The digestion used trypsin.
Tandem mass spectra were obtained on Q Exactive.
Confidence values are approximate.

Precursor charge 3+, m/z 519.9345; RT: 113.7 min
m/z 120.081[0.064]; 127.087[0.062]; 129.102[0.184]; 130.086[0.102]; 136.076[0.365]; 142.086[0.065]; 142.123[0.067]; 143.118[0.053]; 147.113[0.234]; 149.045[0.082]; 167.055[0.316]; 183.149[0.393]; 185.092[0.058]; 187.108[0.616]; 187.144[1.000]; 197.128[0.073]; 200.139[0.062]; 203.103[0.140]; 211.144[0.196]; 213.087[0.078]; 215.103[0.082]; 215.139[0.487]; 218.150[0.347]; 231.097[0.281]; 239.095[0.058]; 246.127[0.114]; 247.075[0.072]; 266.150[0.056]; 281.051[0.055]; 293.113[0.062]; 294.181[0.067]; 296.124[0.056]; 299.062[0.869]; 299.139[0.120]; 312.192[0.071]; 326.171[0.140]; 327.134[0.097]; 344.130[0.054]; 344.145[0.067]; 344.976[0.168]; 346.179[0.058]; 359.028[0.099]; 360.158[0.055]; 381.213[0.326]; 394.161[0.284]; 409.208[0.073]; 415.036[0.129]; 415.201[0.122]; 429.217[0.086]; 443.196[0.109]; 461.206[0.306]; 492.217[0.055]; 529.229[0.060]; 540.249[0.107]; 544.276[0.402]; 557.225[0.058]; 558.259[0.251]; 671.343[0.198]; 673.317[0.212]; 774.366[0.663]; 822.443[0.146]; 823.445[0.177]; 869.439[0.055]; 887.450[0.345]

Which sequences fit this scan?
#1 TLMDPIITEYYAK: secure

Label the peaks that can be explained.
y1-H2O (129.10); y1-NH3 (130.09); immonium Y (136.08); y1 (147.11); PI-CO internal (183.15); DP-CO internal (185.09); a2 (187.14); b2-H2O (197.13); y2-H2O (200.14); TE-CO internal (203.10); PI internal (211.14); DP internal (213.09); b2 (215.14); y2 (218.15); TE internal (231.10); MD internal (247.08); EY internal (293.11); YY-CO internal (299.14); DPI internal (326.17); YY internal (327.13); MDP internal (344.13); b3 (346.18); LMD internal (360.16); y3 (381.21); TEY internal (394.16); b4-H2O (443.20); b4 (461.21); b5-H2O (540.25); y4 (544.28); TEYY internal (557.23); b5 (558.26); b6 (671.34); y5 (673.32); y6 (774.37); y7-H2O (869.44); y7 (887.45)

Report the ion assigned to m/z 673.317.
Assignment for m/z 673.317: y5, i.e. the last 5 residues (EYYAK), charge 1+.